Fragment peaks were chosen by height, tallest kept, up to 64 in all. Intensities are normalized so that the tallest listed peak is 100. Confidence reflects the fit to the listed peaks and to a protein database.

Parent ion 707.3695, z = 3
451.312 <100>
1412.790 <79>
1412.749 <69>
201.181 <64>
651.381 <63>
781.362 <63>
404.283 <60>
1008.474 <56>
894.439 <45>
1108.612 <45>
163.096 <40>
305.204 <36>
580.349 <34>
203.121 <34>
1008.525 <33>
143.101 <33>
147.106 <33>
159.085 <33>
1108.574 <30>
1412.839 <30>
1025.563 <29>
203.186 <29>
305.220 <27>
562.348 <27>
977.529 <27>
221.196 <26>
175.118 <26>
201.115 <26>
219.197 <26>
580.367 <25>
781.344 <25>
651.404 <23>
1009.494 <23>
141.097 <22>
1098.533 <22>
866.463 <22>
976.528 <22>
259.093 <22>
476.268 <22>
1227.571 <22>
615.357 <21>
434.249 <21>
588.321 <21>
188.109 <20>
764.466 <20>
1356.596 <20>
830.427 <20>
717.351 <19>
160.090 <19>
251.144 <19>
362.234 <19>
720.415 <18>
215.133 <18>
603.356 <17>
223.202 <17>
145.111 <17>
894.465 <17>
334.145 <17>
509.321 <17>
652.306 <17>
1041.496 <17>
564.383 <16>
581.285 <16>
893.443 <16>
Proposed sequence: [iTRAQ8plex]-EM[Oxidation]AEIFGEEIAEK[iTRAQ8plex] - very strong
Elemental formula: C79[13C]14H150N20[15N]2O31S
Monoisotopic mass: 2119.0968 Da
Mass error: -4.8 ppm
Share of listed intensity explained: 23%
Bonds covered: 11 of 12
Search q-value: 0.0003
Measured neutral mass: 2119.087 Da
Order taken from the database: A3-E4
Fragment assignments:
451.312 <100> <y1>
1412.790 <79> <?>
1412.749 <69> <?>
201.181 <64> <?>
651.381 <63> <?>
781.362 <63> <b4>
404.283 <60> <?>
1008.474 <56> <?>
894.439 <45> <b5>
1108.612 <45> <?>
163.096 <40> <?>
305.204 <36> <?>
580.349 <34> <?>
203.121 <34> <?>
1008.525 <33> <?>
143.101 <33> <?>
147.106 <33> <?>
159.085 <33> <?>
1108.574 <30> <?>
1412.839 <30> <?>
1025.563 <29> <?>
203.186 <29> <?>
305.220 <27> <?>
562.348 <27> <y2-H2O>
977.529 <27> <?>
221.196 <26> <?>
175.118 <26> <?>
201.115 <26> <?>
219.197 <26> <?>
580.367 <25> <y2>
781.344 <25> <?>
651.404 <23> <y3>
1009.494 <23> <?>
141.097 <22> <?>
1098.533 <22> <b7>
866.463 <22> <?>
976.528 <22> <?>
259.093 <22> <?>
476.268 <22> <?>
1227.571 <22> <b8>
615.357 <21> <?>
434.249 <21> <b1>
588.321 <21> <b3-CH4SO>
188.109 <20> <?>
764.466 <20> <y4>
1356.596 <20> <b9>
830.427 <20> <?>
717.351 <19> <?>
160.090 <19> <?>
251.144 <19> <?>
362.234 <19> <?>
720.415 <18> <?>
215.133 <18> <?>
603.356 <17> <?>
223.202 <17> <?>
145.111 <17> <?>
894.465 <17> <?>
334.145 <17> <?>
509.321 <17> <?>
652.306 <17> <?>
1041.496 <17> <b6>
564.383 <16> <?>
581.285 <16> <b2>
893.443 <16> <?>

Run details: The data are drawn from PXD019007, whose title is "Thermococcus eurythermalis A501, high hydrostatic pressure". Species sampled: Thermococcus eurythermalis. Recorded for this sample: strain: A501; material: cells; medium: Thermococcales rich medium; genome: CP008887-CP008888. Digested with trypsin. Instrument for these spectra: TripleTOF 5600.